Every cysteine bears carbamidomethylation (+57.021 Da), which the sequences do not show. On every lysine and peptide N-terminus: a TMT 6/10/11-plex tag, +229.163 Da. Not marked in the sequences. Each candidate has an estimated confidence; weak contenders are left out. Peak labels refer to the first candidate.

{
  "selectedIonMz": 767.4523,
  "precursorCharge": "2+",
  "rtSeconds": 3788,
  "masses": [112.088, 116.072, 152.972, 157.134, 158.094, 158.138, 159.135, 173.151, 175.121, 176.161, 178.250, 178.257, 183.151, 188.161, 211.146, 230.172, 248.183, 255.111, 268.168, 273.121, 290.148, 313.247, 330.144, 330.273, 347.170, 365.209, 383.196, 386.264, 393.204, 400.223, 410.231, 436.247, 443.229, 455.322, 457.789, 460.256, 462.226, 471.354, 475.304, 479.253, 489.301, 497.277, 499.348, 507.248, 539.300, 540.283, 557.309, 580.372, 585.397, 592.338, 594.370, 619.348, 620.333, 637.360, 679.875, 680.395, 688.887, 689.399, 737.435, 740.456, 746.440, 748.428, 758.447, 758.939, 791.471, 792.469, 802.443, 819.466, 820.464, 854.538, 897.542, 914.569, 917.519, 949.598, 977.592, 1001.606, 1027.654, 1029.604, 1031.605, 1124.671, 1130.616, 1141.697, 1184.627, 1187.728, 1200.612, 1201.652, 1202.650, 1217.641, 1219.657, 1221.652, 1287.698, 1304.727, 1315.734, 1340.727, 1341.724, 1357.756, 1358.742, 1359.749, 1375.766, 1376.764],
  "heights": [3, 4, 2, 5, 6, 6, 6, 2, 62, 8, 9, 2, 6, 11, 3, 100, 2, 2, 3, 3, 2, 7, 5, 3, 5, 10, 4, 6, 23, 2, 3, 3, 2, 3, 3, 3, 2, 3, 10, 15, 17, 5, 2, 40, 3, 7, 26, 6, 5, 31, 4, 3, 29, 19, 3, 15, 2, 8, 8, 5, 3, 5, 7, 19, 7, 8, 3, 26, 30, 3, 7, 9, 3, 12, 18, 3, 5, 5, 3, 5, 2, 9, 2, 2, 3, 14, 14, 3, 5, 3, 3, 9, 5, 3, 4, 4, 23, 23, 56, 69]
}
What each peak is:
- y1, 175.121
- y2, 290.148
- y3, 347.170
- y4, 460.256
- y5, 557.309
- y6, 914.569
- y6++, 457.789
- y7, 1027.654
- y8, 1141.697
- b1, 393.204
- b2, 507.248
- b3, 620.333
- b4, 977.592
- b4++, 489.301
- b6, 1187.728
- b6++, 594.370
- b8++, 680.395
- y1-NH3, 158.094
- y2-NH3, 273.121
- y3-NH3, 330.144
- y4-NH3, 443.229
- y5-H2O, 539.300
- y5-NH3, 540.283
- y6-NH3, 897.542
- y8-NH3, 1124.671
- a1, 365.209
- a2, 479.253
- a3, 592.338
- a4, 949.598
- p-H2O++, 758.447
- p-NH3++, 758.939
- int. PLG, 268.168
- int. PLGD, 383.196
- int. NIK, 585.397
- R-NH3 immonium, 112.088
- cleaved tag, 230.172
Proposed peptide: M[+31.9898]NIKPLGDR
P(correct): 0.90
Could also be: none close
Elemental formula: C60[13C]8H118N16[15N]2O19S
Calculated monoisotopic mass: 1532.8750 Da
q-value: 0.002
Protein match: Co-chaperonin GroES (groES, B8FNT6)
Organism: Desulfitobacterium hafniense
Precursor neutral mass: 1532.890 Da

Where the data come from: Source organism: Desulfitobacterium hafniense DCB-2. Experimental condition: strain: DCB-2; material: cells; extract: OFF-Gel peptide fraction; fraction: 12. enzyme=trypsin. The instrument in this experiment was Orbitrap Fusion Lumos; ions were fragmented by HCD.